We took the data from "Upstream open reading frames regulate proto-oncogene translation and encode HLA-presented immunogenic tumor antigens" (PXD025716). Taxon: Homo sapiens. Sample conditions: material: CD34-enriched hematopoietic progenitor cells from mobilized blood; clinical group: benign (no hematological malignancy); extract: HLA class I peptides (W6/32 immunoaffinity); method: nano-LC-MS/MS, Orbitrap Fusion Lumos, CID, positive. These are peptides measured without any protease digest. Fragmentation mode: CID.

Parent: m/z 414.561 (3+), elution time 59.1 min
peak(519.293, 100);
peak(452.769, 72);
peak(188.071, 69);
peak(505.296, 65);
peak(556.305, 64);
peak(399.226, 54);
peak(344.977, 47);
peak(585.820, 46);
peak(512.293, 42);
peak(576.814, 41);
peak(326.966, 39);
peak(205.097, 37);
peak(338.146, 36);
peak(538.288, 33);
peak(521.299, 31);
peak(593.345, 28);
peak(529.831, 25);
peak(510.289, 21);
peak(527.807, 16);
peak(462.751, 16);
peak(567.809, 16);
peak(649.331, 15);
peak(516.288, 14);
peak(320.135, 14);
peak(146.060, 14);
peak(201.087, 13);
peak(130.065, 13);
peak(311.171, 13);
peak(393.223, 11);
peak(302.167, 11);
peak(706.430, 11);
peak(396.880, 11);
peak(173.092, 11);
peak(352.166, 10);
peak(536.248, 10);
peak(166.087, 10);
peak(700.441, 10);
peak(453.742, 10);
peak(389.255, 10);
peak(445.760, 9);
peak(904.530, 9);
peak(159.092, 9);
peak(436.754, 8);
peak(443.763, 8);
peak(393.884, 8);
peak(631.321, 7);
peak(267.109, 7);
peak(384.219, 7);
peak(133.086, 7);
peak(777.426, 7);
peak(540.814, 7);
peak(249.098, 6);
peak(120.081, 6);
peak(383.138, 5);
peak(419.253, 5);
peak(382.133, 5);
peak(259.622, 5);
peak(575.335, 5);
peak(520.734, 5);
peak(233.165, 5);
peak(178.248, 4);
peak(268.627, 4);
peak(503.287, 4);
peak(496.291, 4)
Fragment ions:
205.097: y1 +W
352.166: y2 +F
593.345: y4 +KI
706.430: y5 +I
904.530: y7 +PT
452.769: y7++
521.299: y8++ +H
585.820: y9++ +E
201.087: b2 +AE
338.146: b3 +H
536.248: b5 +PT
268.627: b5++
649.331: b6 +I
777.426: b7 +K
445.760: b8++ +I
519.293: b9++ +F
575.335: y4-H2O
443.763: y7-H2O++
512.293: y8-H2O++
576.814: y9-H2O++
320.135: b3-H2O
259.622: b5-H2O++
631.321: b6-H2O
436.754: b8-H2O++
510.289: b9-H2O++
173.092: a2
249.098: internal EH-H2O
267.109: internal EH
389.255: internal KIF
700.441: internal PTIKIF
120.081: F immonium
159.092: W immonium
Top hit: AEHPTIKIFW (prob. 0.99)
Mods: none; Calculated mass: 1240.6604 Da; Explained intensity: 51%; Bond coverage: 8 of 9; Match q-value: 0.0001; Protein's organism: Homo sapiens; Order not fixed by the main ion series: P4-T5